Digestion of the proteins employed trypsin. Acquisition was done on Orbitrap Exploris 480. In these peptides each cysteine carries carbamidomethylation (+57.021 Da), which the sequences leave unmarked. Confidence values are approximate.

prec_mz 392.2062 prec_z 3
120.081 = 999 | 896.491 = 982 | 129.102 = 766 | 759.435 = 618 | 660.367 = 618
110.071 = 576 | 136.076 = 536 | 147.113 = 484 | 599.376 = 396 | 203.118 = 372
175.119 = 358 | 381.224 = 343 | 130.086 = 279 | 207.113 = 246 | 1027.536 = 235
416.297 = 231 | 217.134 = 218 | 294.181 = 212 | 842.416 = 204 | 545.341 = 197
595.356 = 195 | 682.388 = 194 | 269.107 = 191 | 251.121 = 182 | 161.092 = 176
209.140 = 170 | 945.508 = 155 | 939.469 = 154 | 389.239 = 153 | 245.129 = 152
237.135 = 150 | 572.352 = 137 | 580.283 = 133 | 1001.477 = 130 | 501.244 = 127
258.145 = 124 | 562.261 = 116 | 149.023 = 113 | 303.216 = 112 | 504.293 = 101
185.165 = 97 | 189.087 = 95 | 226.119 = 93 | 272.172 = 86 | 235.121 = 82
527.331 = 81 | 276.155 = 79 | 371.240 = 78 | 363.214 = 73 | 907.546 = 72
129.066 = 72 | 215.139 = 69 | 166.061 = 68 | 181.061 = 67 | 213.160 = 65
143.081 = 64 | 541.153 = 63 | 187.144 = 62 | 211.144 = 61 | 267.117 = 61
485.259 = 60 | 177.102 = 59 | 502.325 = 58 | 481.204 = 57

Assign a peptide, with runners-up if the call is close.
FMHVDELKR
P(correct): 99%

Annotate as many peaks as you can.
immonium H: 110.071
immonium F: 120.081
y1: 175.119
a2: 251.121
y2: 303.216
y3: 416.297
internal HVDE: 481.204
y4-H2O: 527.331
y4: 545.341
y5: 660.367
y6: 759.435
y7: 896.491
y8: 1027.536